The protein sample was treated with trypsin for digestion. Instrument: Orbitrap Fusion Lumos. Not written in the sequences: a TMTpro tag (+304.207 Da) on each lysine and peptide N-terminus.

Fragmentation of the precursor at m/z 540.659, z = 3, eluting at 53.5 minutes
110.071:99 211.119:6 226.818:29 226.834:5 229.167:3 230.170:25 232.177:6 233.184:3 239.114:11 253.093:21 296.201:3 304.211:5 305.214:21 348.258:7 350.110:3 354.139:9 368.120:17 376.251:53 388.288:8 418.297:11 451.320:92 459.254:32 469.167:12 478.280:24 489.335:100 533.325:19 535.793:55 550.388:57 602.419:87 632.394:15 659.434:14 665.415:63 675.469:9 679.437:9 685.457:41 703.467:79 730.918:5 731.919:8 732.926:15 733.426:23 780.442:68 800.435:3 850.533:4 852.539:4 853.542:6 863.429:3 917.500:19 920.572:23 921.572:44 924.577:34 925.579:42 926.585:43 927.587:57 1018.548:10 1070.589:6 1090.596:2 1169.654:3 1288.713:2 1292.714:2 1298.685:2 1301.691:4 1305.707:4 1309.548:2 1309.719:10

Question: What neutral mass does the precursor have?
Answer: M = (m/z − 1.00728) × 3 = 1618.955 Da.

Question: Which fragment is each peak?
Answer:
imm. H	110.071
internal TH-CO	211.119
internal TH	239.114
internal HD	253.093
intact tag	305.214
a1	348.258
internal THD	354.139
internal HDD	368.120
b1	376.251
y1	451.320
y5(2+)	459.254
internal THDD	469.167
b6(2+)	478.280
b2	489.335
b7(2+)	535.793
y2	550.388
b3	602.419
y3	665.415
a4	675.469
b4-H2O	685.457
b4	703.467
y4	780.442
y5	917.500
y6	1018.548
b8	1169.654

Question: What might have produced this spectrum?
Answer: ALLTHDDVK - very strong, 99%

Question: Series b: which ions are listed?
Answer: b1, b2, b3, b4, b6, b7 and b8.